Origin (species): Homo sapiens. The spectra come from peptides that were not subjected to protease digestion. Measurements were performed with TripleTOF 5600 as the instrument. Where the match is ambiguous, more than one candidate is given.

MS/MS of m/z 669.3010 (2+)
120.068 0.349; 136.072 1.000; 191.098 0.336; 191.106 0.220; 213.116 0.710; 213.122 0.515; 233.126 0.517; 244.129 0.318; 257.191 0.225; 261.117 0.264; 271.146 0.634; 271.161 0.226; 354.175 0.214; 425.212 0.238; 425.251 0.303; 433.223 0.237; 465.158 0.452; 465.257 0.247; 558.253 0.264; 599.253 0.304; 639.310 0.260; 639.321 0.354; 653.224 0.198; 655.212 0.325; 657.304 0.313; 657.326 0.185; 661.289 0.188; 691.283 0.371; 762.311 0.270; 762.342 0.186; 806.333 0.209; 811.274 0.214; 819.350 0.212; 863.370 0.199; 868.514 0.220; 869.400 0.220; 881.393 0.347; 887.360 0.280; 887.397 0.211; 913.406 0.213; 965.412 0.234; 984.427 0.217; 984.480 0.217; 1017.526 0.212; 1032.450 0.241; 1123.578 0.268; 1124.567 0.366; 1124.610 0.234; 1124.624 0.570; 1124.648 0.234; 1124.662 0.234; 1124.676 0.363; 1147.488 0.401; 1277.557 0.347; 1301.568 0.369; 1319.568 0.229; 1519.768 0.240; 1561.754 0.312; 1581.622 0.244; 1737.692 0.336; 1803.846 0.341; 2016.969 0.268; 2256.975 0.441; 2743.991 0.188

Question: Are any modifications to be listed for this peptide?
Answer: No, there is none to report.

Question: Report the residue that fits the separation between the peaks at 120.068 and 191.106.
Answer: Observed difference: 71.038. Matching residue: alanine (A). Residue mass: 71.037.

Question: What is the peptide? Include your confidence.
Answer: GDVGQTVDDPYAT [high]

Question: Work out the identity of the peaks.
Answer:
120.07: y1+
191.11: y2+
354.18: y3+
881.39: y8+
558.25: b6+
657.33: b7+
887.36: b9+
984.43: b10+
1147.49: b11+
433.22: y4-H2O+
762.34: y7-H2O+
863.37: y8-H2O+
639.31: b7-H2O+
244.13: a3+

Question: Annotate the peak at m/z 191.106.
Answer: m/z 191.106 is y2+: the last 2 residues (AT), charge 1+.

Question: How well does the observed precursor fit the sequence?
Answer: Calculation gives m/z 669.2964, hence an error of +6.8 ppm.

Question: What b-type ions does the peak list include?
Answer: b6, b7, b9, b10 and b11.